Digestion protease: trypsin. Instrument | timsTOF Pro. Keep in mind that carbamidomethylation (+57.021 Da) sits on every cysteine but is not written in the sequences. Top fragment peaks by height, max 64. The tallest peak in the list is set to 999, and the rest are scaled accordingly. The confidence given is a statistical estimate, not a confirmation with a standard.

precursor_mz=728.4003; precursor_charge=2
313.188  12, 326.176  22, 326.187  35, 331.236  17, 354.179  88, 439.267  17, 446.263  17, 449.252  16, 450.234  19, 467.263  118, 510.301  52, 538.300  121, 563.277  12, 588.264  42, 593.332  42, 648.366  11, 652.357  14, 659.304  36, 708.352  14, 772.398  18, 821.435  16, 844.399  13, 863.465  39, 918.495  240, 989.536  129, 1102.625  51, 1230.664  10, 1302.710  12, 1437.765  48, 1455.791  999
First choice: PGAQLAPLDFDALK
Est. probability: 99%
Modified residues: none; Molecular formula: C67H106N16O20; Calculated mass: 1454.7769 Da; Precursor mass error: +6.3 ppm; Explained intensity: 87%; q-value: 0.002; Stretches of unproven order: P1-Q4, P7-L8, A12-K14
Peak identities: [(331.236, "y_3"), (446.263, "y_4"), (593.332, "y_5"), (708.352, "y_6"), (918.495, "y_8"), (989.536, "y_9"), (1102.625, "y_10"), (354.179, "b_4"), (467.263, "b_5"), (538.300, "b_6"), (863.465, "b_9"), (449.252, "b_5-H2O"), (450.234, "b_5-NH3"), (439.267, "a_5"), (1455.791, "precursor"), (313.188, "internal AQL"), (659.304, "internal PLDFDA")]